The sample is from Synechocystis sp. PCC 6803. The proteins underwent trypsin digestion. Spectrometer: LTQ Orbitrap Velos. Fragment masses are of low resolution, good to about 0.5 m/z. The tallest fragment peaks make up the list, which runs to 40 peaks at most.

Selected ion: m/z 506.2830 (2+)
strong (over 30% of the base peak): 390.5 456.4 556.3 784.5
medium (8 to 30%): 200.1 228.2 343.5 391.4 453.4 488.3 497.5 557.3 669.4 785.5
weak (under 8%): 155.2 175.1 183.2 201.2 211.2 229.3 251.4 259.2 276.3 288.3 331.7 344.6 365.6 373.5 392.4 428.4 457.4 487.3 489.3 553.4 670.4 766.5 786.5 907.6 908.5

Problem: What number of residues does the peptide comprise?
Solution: A total of 9 residues.

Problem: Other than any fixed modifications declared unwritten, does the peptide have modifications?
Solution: No, none.

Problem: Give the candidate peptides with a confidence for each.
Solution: NIDLPGNLR
Chance of being right: 0.99

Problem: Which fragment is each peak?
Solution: a2 at 200.1; b2 at 228.2; a4 at 428.4; b4 at 456.4; b4 isotope at 457.4; precursor-H2O 2+ at 497.5; b5 at 553.4; y5 at 556.3; y5 isotope at 557.3; y6 at 669.4; y6 isotope at 670.4; y7-H2O at 766.5; y7 at 784.5; y7 isotope at 785.5